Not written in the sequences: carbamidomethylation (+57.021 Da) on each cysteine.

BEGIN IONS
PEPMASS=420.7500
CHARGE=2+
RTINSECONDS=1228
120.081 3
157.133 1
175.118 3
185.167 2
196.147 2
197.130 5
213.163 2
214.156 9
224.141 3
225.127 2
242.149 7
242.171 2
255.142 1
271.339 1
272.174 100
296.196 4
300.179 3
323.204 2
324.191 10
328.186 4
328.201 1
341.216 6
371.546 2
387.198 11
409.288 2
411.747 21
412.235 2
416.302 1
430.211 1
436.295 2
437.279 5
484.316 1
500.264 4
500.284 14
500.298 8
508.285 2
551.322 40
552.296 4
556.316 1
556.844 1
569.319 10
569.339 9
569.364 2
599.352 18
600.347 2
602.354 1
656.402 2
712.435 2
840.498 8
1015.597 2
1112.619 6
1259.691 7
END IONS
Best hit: QLVLDPR
Estimated confidence: near certain, 99%
Other possibilities: -
Theoretical neutral mass: 839.4865 Da | Share of listed intensity explained: 78% | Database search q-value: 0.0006 | From protein: Uncharacterized protein (X801_07105, A0A1S8WRW1) | Precursor neutral mass: 839.485 Da
Annotated peaks: 175.118 = y1; 214.156 = a2; 224.141 = b2-18; 225.127 = b2-17; 242.149 = b2; 255.142 = y2-17; 272.174 = y2; 300.179 = y5^2+; 323.204 = b3-18; 324.191 = b3-17; 328.186 = int. VLD; 341.216 = b3; 387.198 = y3; 411.747 = p-18^2+; 412.235 = p-17^2+; 436.295 = b4-18; 437.279 = b4-17; 500.284 = y4; 551.322 = b5-18; 552.296 = b5-17; 569.339 = b5; 599.352 = y5; 712.435 = y6; 840.498 = p

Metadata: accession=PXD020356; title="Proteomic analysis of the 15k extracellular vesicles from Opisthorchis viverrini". The sample originates from Opisthorchis viverrini. 15k EVs trypsin-shaved for surface peptides; sonicated to release cargo; pellet solubilised in Triton X-100/SDS for membrane proteins; SDS-PAGE in-gel digestion; Zip-Tip desalting; nanoLC C18 3-40% acetonitrile gradient; TripleTOF 6600 positive-mode IDA. Recorded for this sample: material: extracellular vesicles pelleting at 15,000 g (microvesicles); extract: EV cargo (luminal) proteins. The protease here was trypsin. The experiment used TripleTOF 6600 as its mass spectrometer.